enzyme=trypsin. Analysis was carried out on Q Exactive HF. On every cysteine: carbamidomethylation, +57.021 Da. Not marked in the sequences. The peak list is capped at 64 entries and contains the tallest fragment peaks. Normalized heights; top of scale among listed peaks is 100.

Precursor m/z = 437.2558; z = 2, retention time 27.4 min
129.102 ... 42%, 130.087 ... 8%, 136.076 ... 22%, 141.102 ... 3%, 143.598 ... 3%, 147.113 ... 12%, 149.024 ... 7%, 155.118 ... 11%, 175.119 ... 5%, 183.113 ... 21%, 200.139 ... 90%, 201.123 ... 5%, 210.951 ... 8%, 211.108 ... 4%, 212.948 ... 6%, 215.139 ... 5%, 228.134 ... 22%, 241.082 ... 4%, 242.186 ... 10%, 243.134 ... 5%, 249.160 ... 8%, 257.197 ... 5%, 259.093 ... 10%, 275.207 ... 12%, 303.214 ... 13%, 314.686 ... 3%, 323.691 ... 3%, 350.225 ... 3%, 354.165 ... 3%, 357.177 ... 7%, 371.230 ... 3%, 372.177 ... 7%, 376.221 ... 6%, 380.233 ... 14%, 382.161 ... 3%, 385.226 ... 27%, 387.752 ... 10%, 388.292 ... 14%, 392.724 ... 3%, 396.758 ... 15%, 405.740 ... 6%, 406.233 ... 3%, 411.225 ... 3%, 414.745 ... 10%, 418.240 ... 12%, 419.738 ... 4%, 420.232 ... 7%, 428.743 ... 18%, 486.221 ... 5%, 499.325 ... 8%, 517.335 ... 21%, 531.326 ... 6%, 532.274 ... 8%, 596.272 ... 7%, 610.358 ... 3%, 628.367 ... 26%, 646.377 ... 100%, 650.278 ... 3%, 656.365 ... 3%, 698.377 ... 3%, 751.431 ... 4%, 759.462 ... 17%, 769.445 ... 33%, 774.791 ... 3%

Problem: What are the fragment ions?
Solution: 147.11 = y1 +K; 275.21 = y2 +K; 388.29 = y3 +I; 517.34 = y4 +E; 646.38 = y5 +E; 323.69 = y5++; 759.46 = y6 +L; 380.23 = y6++; 228.13 = b2 +NL; 357.18 = b3 +E; 486.22 = b4 +E; 129.10 = y1-H2O; 130.09 = y1-NH3; 257.20 = y2-H2O; 499.33 = y4-H2O; 628.37 = y5-H2O; 314.69 = y5-H2O++; 371.23 = y6-H2O++; 211.11 = b2-NH3; 200.14 = a2; 428.74 = precursor-NH3++; 215.14 = LE-CO internal; 241.08 = EE-H2O internal; 242.19 = IK internal; 243.13 = LE internal; 259.09 = EE internal; 354.17 = LEE-H2O internal; 372.18 = LEE internal

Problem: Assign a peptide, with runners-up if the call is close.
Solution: NLEEIKK
Confidence: confident
Also possible: none in contention

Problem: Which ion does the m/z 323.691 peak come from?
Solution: m/z 323.691 is assigned as y5++, that is, the last 5 residues (EEIKK), charge 2+.

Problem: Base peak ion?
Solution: m/z 646.377 represents y5, namely the last 5 residues (EEIKK), charge 1+.

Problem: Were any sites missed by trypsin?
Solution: Uncut after K6; total 1.

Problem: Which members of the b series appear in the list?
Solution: b2, b3 and b4.